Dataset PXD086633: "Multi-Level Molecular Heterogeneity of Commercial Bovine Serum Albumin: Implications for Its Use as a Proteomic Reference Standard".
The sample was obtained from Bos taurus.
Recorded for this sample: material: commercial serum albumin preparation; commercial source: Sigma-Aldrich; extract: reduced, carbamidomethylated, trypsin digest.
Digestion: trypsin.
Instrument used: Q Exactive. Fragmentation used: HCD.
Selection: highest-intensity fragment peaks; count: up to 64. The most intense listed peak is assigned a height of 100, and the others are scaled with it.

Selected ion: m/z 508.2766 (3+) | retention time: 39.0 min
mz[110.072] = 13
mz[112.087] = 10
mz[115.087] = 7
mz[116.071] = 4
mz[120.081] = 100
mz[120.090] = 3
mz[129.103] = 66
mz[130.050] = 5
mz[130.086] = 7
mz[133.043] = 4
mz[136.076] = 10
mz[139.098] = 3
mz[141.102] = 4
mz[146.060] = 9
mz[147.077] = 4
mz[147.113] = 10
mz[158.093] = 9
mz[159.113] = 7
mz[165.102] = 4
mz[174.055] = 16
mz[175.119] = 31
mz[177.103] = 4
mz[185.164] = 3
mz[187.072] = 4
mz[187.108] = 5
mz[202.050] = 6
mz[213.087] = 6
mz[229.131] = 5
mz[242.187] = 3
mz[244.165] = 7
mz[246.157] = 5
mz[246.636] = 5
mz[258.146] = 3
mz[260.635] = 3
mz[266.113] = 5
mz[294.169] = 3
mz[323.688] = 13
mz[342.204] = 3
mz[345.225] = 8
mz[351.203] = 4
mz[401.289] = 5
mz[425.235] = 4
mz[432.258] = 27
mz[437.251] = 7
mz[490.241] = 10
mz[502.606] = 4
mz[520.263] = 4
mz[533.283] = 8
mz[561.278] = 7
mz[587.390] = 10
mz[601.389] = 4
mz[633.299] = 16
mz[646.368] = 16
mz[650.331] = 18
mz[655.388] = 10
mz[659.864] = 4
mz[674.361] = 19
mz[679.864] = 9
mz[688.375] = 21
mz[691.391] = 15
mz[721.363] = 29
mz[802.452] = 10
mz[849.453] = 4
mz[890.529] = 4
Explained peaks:
120.081,immonium F
175.119,y1
721.363,y6
432.258,y4
688.375,y12++
674.361,b6
650.331,y5
646.368,a6
633.299,y5-NH3
802.452,b7
490.241,b4
112.087,immonium R-NH3
158.093,y1-NH3
679.864,y12-NH3++
533.283,a5
345.225,y3
159.113,SV-CO internal
437.251,b8++
561.278,b5
187.108,SV internal
229.131,y2-NH3
246.157,y2
849.453,y7
187.072,GE internal
659.864,y11++
177.103,a2
425.235,y7++
502.606,precursor-NH3+++
242.187,LK internal
258.146,SVA internal
Sequences that fit: {"FGERALKAW[+31.9898]SVAR": "90%"}
PTMs: dioxidation on W9 | Chemical formula: C68H107N21O19 | Monoisotopic mass: 1521.8052 Da | Matched intensity: 59% | Bond coverage: 11 of 12 | Protein match: Albumin (ALB, P02769) | Residues: 229-241 | Species: Bos taurus